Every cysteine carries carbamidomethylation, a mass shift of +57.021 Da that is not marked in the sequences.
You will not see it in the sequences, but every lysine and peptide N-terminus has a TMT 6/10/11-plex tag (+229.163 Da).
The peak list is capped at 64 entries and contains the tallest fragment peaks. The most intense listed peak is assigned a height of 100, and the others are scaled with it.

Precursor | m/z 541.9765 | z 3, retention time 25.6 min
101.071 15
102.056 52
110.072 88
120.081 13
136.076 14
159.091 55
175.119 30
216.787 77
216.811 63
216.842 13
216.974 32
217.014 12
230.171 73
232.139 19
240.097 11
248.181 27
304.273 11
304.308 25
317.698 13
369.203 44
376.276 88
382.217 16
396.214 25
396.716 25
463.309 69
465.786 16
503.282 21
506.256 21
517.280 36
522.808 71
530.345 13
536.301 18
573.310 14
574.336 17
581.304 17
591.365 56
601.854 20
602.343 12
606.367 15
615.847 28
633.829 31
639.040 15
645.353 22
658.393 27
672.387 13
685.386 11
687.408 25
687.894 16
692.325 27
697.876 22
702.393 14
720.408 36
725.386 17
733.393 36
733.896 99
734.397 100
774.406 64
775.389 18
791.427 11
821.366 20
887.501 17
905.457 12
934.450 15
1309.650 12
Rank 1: FREEIEQSK (very strong, 99%)
Mods: only the fixed ones
Molecular formula: C66[13C]8H120N16[15N]2O22
Share of listed intensity explained: 33%
Cleavages seen: 5 of 8
Source protein: Nuclear mitotic apparatus protein 1 (Numa1, F1LW91)
Protein positions: 1375-1383
Observed mass: 1622.908 Da
Marked peaks: 101.071 [immonium Q] | 102.056 [immonium E] | 120.081 [immonium F] | 230.171 [tag ion] | 376.276 [y1] | 396.214 [b4++] | 396.716 [b4++ isotope] | 463.309 [y2] | 517.280 [b6++] | 536.301 [p-NH3+++] | 574.336 [y3-NH3] | 581.304 [b7++] | 591.365 [y3] | 645.353 [b3-NH3] | 702.393 [y4-H2O] | 720.408 [y4] | 774.406 [b4-NH3] | 791.427 [b4]
Further peaks fit a co-eluting peptide: EVDKNWLEGEHHGR/4 at m/z 541.79, with 175.119 [y1] | 232.139 [y2] | 506.256 [y4] | 573.310 [b3] | 692.325 [y6] | 821.366 [y7] | 934.450 [y8]

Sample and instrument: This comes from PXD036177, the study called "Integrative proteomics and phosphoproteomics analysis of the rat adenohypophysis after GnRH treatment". Organism(s): Rattus norvegicus. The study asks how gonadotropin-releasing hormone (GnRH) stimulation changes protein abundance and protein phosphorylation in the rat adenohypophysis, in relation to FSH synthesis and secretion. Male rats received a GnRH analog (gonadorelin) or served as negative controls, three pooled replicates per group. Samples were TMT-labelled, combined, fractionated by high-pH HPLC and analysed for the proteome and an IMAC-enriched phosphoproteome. Proteolysis was carried out with trypsin. MS instrument: Q Exactive HF | fragmentation: HCD.